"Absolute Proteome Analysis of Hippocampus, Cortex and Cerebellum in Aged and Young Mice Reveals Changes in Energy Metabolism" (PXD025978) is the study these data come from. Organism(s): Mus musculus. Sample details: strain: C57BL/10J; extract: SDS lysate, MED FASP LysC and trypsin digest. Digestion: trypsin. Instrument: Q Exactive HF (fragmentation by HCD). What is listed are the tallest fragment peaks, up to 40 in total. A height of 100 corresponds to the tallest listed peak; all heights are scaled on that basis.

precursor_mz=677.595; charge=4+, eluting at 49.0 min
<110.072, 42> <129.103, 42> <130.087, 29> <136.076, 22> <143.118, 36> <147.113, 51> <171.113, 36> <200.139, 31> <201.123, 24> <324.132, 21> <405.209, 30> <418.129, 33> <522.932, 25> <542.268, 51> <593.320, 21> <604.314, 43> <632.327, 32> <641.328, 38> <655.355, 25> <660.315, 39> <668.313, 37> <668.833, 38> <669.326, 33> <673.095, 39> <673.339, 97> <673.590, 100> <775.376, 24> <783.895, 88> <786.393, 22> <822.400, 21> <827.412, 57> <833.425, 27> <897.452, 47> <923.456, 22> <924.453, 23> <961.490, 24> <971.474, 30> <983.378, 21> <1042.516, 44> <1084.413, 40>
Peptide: QVPRVSDDVYRNHVAGQMLHGGGSK (strong, 90%)
PTMs: none
Elemental formula: C114H183N39O36S
Share of listed intensity explained: 73%
Bonds covered: 10 of 24
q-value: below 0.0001
Protein: Carnitine O-acetyltransferase (Crat, P47934)
Residues whose order the peaks leave open: Q1-V2, P3-D8, V9-H13, G16-Q17, G21-S24
Interpreted peaks: 110.072: Imm-H, 129.103: y1-H2O, 130.087: y1-NH3, 136.076: Imm-Y, 143.118: VA-CO internal, 147.113: y1, 171.113: VA internal, 200.139: a2, 405.209: y5, 522.932: b13+++, 542.268: y6, 604.314: y17+++, 641.328: b17+++, 655.355: y7, 673.095: p-H2O++++, 673.339: p-NH3++++, 673.590: p-NH3++++ isotope, 775.376: b13-NH3++, 783.895: b13++, 786.393: y8, 827.412: y23+++, 833.425: b14++, 897.452: b8, 961.490: b17++, 971.474: y10, 1042.516: y11